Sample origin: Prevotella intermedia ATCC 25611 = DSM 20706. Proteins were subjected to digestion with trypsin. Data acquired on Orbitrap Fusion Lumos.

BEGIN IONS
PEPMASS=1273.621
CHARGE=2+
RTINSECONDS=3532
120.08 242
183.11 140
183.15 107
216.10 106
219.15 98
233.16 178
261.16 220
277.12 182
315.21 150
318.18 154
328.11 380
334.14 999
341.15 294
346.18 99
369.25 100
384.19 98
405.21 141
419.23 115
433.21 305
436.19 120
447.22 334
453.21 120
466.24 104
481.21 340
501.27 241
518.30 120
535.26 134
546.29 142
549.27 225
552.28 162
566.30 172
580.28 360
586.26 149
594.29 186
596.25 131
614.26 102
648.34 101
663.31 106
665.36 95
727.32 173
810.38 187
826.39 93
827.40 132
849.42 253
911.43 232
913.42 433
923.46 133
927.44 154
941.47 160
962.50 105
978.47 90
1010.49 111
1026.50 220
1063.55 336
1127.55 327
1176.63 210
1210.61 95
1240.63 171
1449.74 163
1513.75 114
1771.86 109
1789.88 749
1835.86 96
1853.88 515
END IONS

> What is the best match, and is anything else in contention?
LFGEFVPGADSWLTLSVM[Oxidation]NTSMK
Match probability: 0.99
Not ruled out: none

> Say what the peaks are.
imm. F at 120.08 | a2 at 233.16 | b2 at 261.16 | b3 at 318.18 | internal FGE at 334.14 | internal PGAD at 341.15 | a4 at 419.23 | internal GEFV at 433.21 | b4 at 447.22 | y4 at 466.24 | internal FGEF at 481.21 | a5 at 566.30 | y5 at 580.28 | b5 at 594.29 | internal PGADSW at 614.26 | y6-CH4SO at 663.31 | y8-CH4SO at 849.42 | y8 at 913.42 | y17++ at 927.44 | y9-CH4SO at 962.50 | y9 at 1026.50 | y10-CH4SO at 1063.55 | y10 at 1127.55 | y11-CH4SO at 1176.63 | y11 at 1240.63 | y13-CH4SO at 1449.74 | y13 at 1513.75 | y17-CH4SO at 1789.88 | y17-H2O at 1835.86 | y17 at 1853.88

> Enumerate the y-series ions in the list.
y4, y5, y8, y9, y10, y11, y13 and y17.